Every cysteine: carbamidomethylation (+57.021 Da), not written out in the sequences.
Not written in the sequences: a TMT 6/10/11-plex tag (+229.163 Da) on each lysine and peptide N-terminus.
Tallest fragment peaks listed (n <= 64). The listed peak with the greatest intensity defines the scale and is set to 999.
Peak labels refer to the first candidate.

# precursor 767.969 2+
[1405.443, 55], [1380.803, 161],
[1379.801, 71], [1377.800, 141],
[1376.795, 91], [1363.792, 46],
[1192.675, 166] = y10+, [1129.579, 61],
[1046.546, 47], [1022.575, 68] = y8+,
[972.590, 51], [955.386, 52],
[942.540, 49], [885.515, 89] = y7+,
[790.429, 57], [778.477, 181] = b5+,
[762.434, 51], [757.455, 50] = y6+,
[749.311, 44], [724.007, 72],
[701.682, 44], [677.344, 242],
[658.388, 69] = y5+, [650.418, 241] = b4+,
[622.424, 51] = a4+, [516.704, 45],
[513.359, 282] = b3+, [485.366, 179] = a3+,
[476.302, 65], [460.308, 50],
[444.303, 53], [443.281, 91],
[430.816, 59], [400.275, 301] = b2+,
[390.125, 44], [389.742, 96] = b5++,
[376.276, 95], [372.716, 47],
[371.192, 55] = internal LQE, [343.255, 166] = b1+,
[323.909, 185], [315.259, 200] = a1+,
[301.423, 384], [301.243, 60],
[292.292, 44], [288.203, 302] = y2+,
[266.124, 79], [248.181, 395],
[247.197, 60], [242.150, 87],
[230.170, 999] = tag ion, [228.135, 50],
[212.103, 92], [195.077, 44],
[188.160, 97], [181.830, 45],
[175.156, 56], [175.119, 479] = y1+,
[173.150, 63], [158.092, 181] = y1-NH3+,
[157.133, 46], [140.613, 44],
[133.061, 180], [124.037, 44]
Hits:
* LGLHQVLQELR (confidence 0.99)
PTMs: only the fixed ones; Molecular formula: C66[13C]4H120N19[15N]O18; Intensity explained: 51%; Species: Mus musculus; Order not shown by the fragments: L7-E9

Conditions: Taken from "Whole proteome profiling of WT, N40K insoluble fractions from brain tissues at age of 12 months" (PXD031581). The analysed material came from Mus musculus. Peptides were generated by digestion with trypsin. Acquisition details: instrument Q Exactive HF, fragmentation HCD.